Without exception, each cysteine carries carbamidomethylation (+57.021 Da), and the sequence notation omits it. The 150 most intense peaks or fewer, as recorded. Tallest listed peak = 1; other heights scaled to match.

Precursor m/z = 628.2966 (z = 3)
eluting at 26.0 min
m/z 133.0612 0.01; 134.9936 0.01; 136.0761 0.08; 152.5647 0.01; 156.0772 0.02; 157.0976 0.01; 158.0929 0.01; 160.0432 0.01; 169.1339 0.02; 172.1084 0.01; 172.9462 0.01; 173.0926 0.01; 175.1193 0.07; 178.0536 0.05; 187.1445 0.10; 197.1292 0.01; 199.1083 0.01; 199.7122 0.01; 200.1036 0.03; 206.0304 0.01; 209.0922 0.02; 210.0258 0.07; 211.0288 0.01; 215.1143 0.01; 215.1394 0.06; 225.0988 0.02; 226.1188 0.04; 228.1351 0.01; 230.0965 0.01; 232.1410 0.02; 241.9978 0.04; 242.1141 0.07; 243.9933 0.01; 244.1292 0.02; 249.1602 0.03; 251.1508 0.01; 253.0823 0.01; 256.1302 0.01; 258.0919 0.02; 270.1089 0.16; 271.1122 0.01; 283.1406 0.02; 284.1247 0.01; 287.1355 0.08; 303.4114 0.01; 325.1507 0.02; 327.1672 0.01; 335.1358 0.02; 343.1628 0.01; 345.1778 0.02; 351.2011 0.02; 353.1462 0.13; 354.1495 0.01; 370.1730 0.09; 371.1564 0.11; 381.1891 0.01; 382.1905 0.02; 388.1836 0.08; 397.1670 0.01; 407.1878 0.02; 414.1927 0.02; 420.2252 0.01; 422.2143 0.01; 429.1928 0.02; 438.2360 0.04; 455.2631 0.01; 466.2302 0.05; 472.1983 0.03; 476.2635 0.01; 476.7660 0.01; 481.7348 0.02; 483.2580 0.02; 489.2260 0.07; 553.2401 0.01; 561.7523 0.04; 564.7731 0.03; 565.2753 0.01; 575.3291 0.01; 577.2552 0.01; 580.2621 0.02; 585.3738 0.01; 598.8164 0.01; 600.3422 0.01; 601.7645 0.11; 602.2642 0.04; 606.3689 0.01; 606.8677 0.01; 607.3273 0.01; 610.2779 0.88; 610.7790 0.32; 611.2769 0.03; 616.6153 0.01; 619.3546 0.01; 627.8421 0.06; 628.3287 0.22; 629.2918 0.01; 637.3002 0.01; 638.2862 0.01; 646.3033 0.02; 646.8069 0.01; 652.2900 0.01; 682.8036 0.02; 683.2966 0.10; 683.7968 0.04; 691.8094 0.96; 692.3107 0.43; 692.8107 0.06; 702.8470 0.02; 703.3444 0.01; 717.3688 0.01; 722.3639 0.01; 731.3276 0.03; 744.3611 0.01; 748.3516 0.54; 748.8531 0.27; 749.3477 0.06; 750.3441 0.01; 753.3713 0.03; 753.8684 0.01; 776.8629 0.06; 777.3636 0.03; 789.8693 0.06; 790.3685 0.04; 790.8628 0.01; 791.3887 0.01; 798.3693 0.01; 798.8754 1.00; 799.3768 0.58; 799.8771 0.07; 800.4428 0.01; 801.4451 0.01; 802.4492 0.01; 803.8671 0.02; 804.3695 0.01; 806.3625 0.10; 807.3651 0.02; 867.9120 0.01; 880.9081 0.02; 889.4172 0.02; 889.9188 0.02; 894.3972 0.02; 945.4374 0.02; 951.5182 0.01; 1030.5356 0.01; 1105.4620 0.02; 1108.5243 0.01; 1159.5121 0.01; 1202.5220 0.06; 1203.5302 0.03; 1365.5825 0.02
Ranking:
1) DK(carb)TIYPCRGPYPCGR: 0.85
Monoisotopic mass: 1881.8614 Da | Precursor mass error: +3.5 ppm | Matched intensity: 77% | From protein: Uncharacterized protein (NITINOP_2434, A0A0S4KW47) | Position in protein: 118-132 | Organism: Candidatus Nitrospira | Order not fixed by the main ion series: D1-K2, G9-P10, P12-C13
Fragment ions: 136.0761 [imm(Y)]; 158.0929 [y1-NH3]; 175.1193 [y1]; 187.1445 [TI-CO internal]; 197.1292 [TI-H2O internal]; 215.1143 [y2-NH3]; 215.1394 [TI internal]; 230.0965 [PC-CO internal]; 232.1410 [y2]; 258.0919 [PC internal]; 270.1089 [b2-NH3]; 271.1122 [b2-NH3 13C]; 287.1355 [b2]; 370.1730 [b3-H2O]; 371.1564 [b3-NH3]; 388.1836 [b3]; 414.1927 [PCR internal]; 472.1983 [y4-NH3]; 481.7348 [y8++]; 483.2580 [b4-H2O]; 489.2260 [y4]; 553.2401 [y9-NH3++]; 561.7523 [y9++]; 577.2552 [YPCR internal]; 601.7645 [y10-NH3++]; 602.2642 [y10-NH3++ 13C]; 610.2779 [y10++]; 610.7790 [y10++ 13C]; 611.2769 [y10++ 13C2]; 652.2900 [y5]; 683.2966 [y11-NH3++]; 683.7968 [y11-NH3++ 13C]; 691.8094 [y11++]; 692.3107 [y11++ 13C]; 692.8107 [y11++ 13C2]; 731.3276 [PCRGPY internal]; 744.3611 [b6-NH3]; 748.3516 [y12++]; 748.8531 [y12++ 13C]; 789.8693 [y13-H2O++]; 790.3685 [y13-H2O++ 13C]; 798.8754 [y13++]; 799.3768 [y13++ 13C]; 799.8771 [y13++ 13C2]; 806.3625 [y7]; 807.3651 [y7 13C]; 945.4374 [y8-NH3]; 1105.4620 [y9-NH3]; 1202.5220 [y10-NH3]; 1203.5302 [y10-NH3 13C]; 1365.5825 [y11-NH3]

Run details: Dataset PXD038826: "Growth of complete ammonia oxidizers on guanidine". Taxon: Candidatus Nitrospira inopinata. Protease used: trypsin. Instrument: Q Exactive HF (fragmentation by HCD).